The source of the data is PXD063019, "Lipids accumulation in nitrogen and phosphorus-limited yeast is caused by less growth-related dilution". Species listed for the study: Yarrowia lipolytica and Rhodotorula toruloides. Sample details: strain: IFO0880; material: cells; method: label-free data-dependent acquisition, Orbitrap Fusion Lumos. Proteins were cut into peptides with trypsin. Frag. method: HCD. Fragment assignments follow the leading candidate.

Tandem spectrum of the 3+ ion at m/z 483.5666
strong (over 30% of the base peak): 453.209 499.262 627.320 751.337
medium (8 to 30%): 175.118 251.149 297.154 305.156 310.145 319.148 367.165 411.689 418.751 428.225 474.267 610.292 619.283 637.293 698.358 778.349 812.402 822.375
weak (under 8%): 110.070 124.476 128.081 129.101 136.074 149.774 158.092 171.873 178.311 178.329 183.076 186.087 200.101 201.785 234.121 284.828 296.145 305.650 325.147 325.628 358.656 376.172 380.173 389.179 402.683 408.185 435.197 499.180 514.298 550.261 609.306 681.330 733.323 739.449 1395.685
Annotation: y1+ (175.12), y4+ (428.23), y5+ (499.26), y6+ (627.32), y7+ (698.36), y8+ (812.40), b2+ (251.15), b4+ (453.21), b5+ (550.26), b6+ (637.29), b6++ (319.15), b7+ (751.34), b7++ (376.17), b8+ (822.38), b8++ (411.69), y1-NH3+ (158.09), y6-NH3+ (610.29), y6-NH3++ (305.65), y7-NH3+ (681.33), b4-H2O+ (435.20), b6-H2O+ (619.28), b6-H2O++ (310.15), b7-H2O+ (733.32), b7-H2O++ (367.17), b8-H2O++ (402.68), internal NA (186.09), internal AQ (200.10), Imm-H (110.07)
Possible sequences: {"IHSDPSNAQAN(-17.03)GVR": "65%"}
Observed mass: 1447.678 Da